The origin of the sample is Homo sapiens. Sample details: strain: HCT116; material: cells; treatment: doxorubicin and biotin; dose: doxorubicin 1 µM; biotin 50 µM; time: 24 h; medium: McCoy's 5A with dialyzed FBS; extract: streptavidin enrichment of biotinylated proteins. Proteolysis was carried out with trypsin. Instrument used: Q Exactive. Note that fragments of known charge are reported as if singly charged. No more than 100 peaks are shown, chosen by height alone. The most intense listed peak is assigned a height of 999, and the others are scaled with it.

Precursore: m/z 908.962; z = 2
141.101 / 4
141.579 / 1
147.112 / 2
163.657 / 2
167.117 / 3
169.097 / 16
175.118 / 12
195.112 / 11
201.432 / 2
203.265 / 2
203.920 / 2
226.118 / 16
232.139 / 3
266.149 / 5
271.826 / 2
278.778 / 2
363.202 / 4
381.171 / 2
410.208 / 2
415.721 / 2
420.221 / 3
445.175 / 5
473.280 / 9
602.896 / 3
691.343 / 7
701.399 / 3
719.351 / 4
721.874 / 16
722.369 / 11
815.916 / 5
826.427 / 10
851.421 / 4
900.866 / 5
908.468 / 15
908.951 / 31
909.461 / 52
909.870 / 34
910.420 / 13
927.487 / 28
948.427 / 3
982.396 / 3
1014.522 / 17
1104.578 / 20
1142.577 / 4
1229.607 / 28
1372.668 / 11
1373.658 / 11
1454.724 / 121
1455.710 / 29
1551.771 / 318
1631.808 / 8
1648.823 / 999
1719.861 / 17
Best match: PAPPPQSQSPEVEQLGR [confident, 99%]
Modified residues: none
Calculated mass: 1815.9115 Da
Intensity explained: 85%
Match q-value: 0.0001
Protein match: Nuclear pore complex protein Nup98-Nup96 (NUP98, P52948)
Protein positions: 926-942
Species: Homo sapiens
Measured neutral mass: 1815.909 Da
Order taken from the database: P5-Q6, P10-E11, V12-E13, Q14-L15
Interpreted peaks: 141.10 -> a2; 167.12 -> PP-CO internal; 169.10 -> b2; 175.12 -> y1; 195.11 -> PP internal; 226.12 -> PQ internal; 232.14 -> y2; 266.15 -> b3; 363.20 -> b4; 420.22 -> PPPQ internal; 473.28 -> y4; 701.40 -> y6; 719.35 -> y13-NH3 2+; 815.92 -> y15-H2O 2+; 851.42 -> y16-H2O 2+; 927.49 -> y8; 1014.52 -> y9; 1142.58 -> y10; 1229.61 -> y11; 1454.72 -> y13; 1551.77 -> y14; 1631.81 -> y15-NH3; 1648.82 -> y15; 1719.86 -> y16